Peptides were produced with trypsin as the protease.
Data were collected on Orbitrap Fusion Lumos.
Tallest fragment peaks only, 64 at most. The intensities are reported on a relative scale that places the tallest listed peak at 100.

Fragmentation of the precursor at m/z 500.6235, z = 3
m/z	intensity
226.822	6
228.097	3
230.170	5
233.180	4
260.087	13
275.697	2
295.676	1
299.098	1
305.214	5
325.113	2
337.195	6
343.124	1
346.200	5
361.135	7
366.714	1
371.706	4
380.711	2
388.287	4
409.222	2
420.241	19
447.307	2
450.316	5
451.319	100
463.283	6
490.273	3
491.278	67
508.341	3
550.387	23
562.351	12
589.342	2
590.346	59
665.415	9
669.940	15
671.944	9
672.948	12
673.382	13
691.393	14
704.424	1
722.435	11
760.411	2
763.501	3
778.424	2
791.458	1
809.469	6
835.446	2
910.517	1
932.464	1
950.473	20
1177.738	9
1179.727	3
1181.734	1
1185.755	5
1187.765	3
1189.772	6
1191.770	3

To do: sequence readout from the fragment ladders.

The neutral mass is 1498.849 Da for the 3+ precursor at m/z 500.6235.

y series, read from the C-terminus, beginning at water plus a proton (19.018):
y1 451.319: +432.301 = K(+304.21)
y2 550.387: +99.068 = V
y3 665.415: +115.028 = D
y4 722.435: +57.020 = G
y5 809.469: +87.034 = S
y6 910.517: +101.048 = T
Whole peptide (MH+) minus the last y ion: 589.34 = tentatively E + R, or V + W, after taking off the terminal +304.21, order unknown

b series, N-terminal residue first, counted from a proton (1.007):
b1 420.241: +419.234 = D with the terminal +304.21
b2 491.278: +71.037 = A
b3 590.346: +99.068 = V
b4 691.393: +101.047 = T
b5 778.424: +87.031 = S
b6 835.446: +57.022 = G
b7 950.473: +115.027 = D
From the last b ion up to MH+ less water: 531.37 = tentatively K(+304.21) + V, order unknown

The matching sequence is [+304.2071]-DAVTSGDVK[+304.2071], which has a calculated mass of 1498.849 Da.

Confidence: 0.99
Identified fragments:
| m/z | ion |
|---|---|
| 260.087 | int SGD |
| 275.697 | y2^2 |
| 305.214 | cleaved tag |
| 361.135 | int TSGD |
| 420.241 | b1 |
| 451.319 | y1 |
| 463.283 | a2 |
| 491.278 | b2 |
| 550.387 | y2 |
| 562.351 | a3 |
| 590.346 | b3 |
| 665.415 | y3 |
| 673.382 | b4-H2O |
| 691.393 | b4 |
| 704.424 | y4-H2O |
| 722.435 | y4 |
| 760.411 | b5-H2O |
| 778.424 | b5 |
| 791.458 | y5-H2O |
| 809.469 | y5 |
| 835.446 | b6 |
| 910.517 | y6 |
| 932.464 | b7-H2O |
| 950.473 | b7 |